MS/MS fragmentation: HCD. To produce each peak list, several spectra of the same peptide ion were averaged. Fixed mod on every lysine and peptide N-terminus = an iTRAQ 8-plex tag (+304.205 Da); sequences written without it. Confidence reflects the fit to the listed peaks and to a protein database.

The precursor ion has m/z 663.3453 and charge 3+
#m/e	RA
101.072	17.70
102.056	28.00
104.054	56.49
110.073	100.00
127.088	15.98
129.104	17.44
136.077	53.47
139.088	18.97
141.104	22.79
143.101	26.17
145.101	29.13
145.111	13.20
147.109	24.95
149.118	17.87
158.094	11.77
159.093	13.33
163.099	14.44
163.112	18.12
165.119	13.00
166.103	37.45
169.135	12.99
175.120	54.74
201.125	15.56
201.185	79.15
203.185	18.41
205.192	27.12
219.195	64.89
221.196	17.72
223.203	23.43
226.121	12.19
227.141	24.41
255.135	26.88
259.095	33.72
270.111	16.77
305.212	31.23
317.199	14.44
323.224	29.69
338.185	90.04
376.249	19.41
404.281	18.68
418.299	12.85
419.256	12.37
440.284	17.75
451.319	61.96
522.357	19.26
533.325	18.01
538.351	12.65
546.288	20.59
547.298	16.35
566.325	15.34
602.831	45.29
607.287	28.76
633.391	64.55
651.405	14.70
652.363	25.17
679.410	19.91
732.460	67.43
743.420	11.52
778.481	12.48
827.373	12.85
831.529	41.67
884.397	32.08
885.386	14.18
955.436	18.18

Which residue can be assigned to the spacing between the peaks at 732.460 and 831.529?
Here the gap is 99.069, a match for valine (V) with its residue mass of 99.068.

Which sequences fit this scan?
#1 ASLGVVMAAGGYPGDYR (secure)

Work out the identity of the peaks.
104.054  immonium M
136.077  immonium Y
158.094  y1-17
175.120  y1
270.111  internal PGD
305.212  intact tag
338.185  y2
376.249  b1
607.287  y5
633.391  b4
732.460  b5
827.373  y7
831.529  b6
884.397  y8
885.386  y8 13C
955.436  y9

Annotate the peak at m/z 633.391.
The peak at m/z 633.391 is the ion b4, which here means the first 4 residues (ASLG), charge 1+.

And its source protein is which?
Phosphoribosylamine--glycine ligase (purD, P15640), residues 330 to 346.